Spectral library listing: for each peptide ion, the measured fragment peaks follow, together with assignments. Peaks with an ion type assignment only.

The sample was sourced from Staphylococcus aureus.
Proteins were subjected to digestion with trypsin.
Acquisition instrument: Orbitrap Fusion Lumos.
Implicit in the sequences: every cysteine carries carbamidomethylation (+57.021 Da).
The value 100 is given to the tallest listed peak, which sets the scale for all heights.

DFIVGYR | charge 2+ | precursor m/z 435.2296
120.080 -> 11.3 = imm(F)
136.075 -> 4.3 = imm(Y)
158.092 -> 3.0 = y1-NH3
175.118 -> 15.1 = y1
185.164 -> 5.6 = int. IV-CO
193.096 -> 5.1 = int. GY-CO
213.160 -> 3.4 = int. IV
221.092 -> 4.7 = int. GY
235.107 -> 94.4 = a2
263.102 -> 29.0 = b2
321.157 -> 7.3 = y2-NH3
378.177 -> 11.6 = y3-NH3
395.204 -> 41.9 = y3
477.243 -> 9.6 = y4-NH3
494.273 -> 100.0 = y4
607.357 -> 89.9 = y5
ID confidence: 0.99

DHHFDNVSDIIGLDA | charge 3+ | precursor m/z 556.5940
143.118 -> 3.4 = int. IG-CO
171.113 -> 4.4 = int. IG
187.071 -> 2.5 = y2-H2O
205.081 -> 13.7 = y2
229.117 -> 3.9 = int. DI
286.138 -> 2.3 = int. GLD
383.647 -> 4.6 = b6²⁺
390.152 -> 3.3 = b3
537.222 -> 3.9 = b4
590.754 -> 4.2 = b10²⁺
766.290 -> 5.0 = b6
865.362 -> 13.2 = b7
1049.411 -> 11.3 = b9-H2O
1067.417 -> 100.0 = b9
1180.509 -> 19.7 = b10
ID confidence: 0.99